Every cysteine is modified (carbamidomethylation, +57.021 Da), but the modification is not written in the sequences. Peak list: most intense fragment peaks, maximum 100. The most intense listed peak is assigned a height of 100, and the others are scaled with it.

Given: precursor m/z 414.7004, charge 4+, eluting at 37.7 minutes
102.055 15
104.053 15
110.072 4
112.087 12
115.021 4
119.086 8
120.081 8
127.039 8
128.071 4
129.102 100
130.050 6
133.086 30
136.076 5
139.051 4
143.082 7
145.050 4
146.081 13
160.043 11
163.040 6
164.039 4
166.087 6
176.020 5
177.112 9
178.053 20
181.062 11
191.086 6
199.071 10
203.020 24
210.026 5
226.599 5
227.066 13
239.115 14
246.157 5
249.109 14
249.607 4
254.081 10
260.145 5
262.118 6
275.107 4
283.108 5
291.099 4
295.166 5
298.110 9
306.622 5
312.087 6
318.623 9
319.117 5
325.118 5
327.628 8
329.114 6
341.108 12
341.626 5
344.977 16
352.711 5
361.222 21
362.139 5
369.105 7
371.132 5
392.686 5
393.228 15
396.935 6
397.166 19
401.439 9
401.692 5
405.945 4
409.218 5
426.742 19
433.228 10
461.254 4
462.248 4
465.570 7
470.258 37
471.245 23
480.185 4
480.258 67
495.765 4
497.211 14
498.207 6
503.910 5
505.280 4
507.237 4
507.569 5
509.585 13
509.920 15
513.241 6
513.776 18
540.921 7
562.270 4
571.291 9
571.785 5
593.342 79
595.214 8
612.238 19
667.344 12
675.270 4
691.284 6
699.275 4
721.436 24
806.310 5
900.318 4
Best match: EDNRDSSMKLSFRA (0.99)
Mods: none | Chemical formula: C67H110N22O25S | Monoisotopic mass: 1654.7733 Da | Backbone bonds with an ion: 12 of 13 | Measured neutral mass: 1654.772 Da
Fragment matches:
  102.055 a1
  104.053 imm(M)
  112.087 imm(R-NH3)
  120.081 imm(F)
  227.066 b2-H2O
  246.157 y2
  249.109 b4-H2O++
  260.145 internal-MK
  306.622 b5-H2O++
  341.108 b3-H2O
  352.711 y6-NH3++
  361.222 y6++
  393.228 y3
  426.742 y7++
  433.228 y11+++
  461.254 y8-H2O++
  462.248 y4-H2O
  470.258 y8++
  471.245 y12+++
  480.258 y4
  497.211 b4-H2O
  509.585 y13+++
  509.920 y13+++ M+1
  513.776 y9++
  571.291 y10++
  593.342 y5
  612.238 b5-H2O
  699.275 b6-H2O
  721.436 y6

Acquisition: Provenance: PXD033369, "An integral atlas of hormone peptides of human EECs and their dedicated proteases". Organism of origin: Homo sapiens. Keep in mind that nobody digested this sample with a protease before measuring it. Data were collected on Orbitrap Exploris 480.